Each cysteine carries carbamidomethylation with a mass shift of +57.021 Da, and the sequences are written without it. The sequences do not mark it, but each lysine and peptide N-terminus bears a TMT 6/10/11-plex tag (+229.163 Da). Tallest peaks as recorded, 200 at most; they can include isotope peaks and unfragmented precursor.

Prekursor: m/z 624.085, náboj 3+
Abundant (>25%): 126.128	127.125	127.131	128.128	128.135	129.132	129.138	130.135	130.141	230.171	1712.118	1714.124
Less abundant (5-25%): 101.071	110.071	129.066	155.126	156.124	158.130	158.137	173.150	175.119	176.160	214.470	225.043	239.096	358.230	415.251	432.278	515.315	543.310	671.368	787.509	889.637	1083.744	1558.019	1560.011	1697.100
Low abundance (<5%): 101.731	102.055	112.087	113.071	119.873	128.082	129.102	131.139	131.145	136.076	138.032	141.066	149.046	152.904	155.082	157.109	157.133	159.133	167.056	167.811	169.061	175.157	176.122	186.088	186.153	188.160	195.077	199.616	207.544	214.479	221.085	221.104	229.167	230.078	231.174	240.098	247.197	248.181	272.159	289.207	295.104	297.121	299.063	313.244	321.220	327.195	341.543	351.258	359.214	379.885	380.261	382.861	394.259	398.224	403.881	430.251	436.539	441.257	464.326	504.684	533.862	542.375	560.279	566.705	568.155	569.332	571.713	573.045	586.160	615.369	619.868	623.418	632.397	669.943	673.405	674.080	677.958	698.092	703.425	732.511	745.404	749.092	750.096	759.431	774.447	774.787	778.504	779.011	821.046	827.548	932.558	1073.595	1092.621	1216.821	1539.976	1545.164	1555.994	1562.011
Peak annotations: y1 at 175.119, y3 at 889.637, y5 at 1083.744, y5(2+) at 542.375, y7(3+) at 504.684, b1 at 359.214, b2 at 430.251, b3 at 787.509, b3(2+) at 394.259, b6(2+) at 669.943, y1-H2O at 157.109, y5-NH3(2+) at 533.862, immonium E at 102.055, immonium R-NH3 at 112.087, cleaved tag at 230.171, tag reporter at 126.128, tag reporter at 127.125, tag reporter at 127.131, tag reporter at 128.128, tag reporter at 128.135, tag reporter at 129.132, tag reporter at 129.138, tag reporter at 130.135, tag reporter at 130.141, tag reporter at 131.139, tag reporter at 131.145, y1 13C at 176.122, cleaved tag 13C at 231.174
Best match: EAKPPKKR, high, 90%
Theoretical neutral mass: 1869.2335 Da
Intensity explained: 56%
Species: Homo sapiens
Order not fixed by the main ion series: none

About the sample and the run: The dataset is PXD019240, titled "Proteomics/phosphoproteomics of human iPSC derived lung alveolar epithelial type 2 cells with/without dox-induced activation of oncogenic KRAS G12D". Material from Homo sapiens was analysed. Sample details: strain: iPSC line with NKX2-1 GFP and SFTPC tdTomato reporters; material: iPSC-derived alveolar epithelial type 2 cells; genotype: doxycycline-inducible KRAS G12D in AAVS1; extract: whole proteome; tmt mix: doxycycline vs vehicle. Digestion: trypsin. Instrument = Q Exactive HF-X. Fragment peaks have been charge-reduced to 1+ wherever their charge could be determined.